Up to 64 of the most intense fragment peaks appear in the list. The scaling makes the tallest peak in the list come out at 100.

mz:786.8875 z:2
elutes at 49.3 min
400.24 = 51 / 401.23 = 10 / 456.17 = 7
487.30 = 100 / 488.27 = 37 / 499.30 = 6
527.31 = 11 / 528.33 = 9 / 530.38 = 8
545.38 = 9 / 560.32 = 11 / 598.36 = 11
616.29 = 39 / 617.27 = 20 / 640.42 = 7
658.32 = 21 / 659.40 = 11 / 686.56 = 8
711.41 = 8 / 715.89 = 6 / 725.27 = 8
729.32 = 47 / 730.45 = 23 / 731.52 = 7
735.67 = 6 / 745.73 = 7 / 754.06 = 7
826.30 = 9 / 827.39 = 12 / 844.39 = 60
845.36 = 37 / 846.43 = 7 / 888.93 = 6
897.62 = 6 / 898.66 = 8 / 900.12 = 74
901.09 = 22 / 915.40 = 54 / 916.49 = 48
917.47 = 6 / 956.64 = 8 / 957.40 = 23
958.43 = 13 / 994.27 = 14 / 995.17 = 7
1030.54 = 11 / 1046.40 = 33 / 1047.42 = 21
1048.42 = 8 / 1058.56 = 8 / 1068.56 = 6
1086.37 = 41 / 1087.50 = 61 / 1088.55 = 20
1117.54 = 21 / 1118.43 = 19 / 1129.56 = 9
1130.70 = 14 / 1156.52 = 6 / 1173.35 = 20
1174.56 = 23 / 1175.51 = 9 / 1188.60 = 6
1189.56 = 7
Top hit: LAAEAAMADLESPQR
Est. probability: 99%
Chemical formula: C65H109N19O24S
Monoisotopic mass: 1571.7614 Da
Share of listed intensity explained: 59%
From protein: Flagellar attachment zone protein 1 conserved domain-containing protein (TCDM_05004, V5AZQ0)
Organism: Trypanosoma cruzi
Neutral mass: 1571.760 Da
Order not fixed by the main ion series: L1-E4, D9-L10, P13-R15
Labelled peaks: 400.24 -> y(3) | 487.30 -> y(4) | 616.29 -> y(5) | 844.39 -> y(7) | 915.40 -> y(8) | 1046.40 -> y(9) | 1117.54 -> y(10) | 1188.60 -> y(11) | 456.17 -> b(5) | 527.31 -> b(6) | 658.32 -> b(7) | 957.40 -> b(10) | 1086.37 -> b(11) | 598.36 -> y(5)-H2O | 827.39 -> y(7)-NH3 | 640.42 -> b(7)-H2O | 826.30 -> b(9)-H2O | 1068.56 -> b(11)-H2O | 1156.52 -> b(12)-NH3 | 499.30 -> a(6) | 1058.56 -> a(11) | 711.41 -> b(8)-H2O or y(6)-H2O | 729.32 -> y(6) or b(8) | 401.23 -> y(3) iso1 | 488.27 -> y(4) iso1 | 617.27 -> y(5) iso1 | 845.36 -> y(7) iso1 | 958.43 -> b(10) iso1 | 1047.42 -> y(9) iso1 | 1118.43 -> y(10) iso1

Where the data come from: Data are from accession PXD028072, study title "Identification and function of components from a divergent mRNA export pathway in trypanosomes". Sampled organism(s): Trypanosoma cruzi Dm28c. The sample: strain: Dm28c; genotype: wild type. Cleaved with trypsin. Note that the instrument was LTQ Orbitrap XL ETD. The fragment scans are low resolution (about ±0.5 m/z).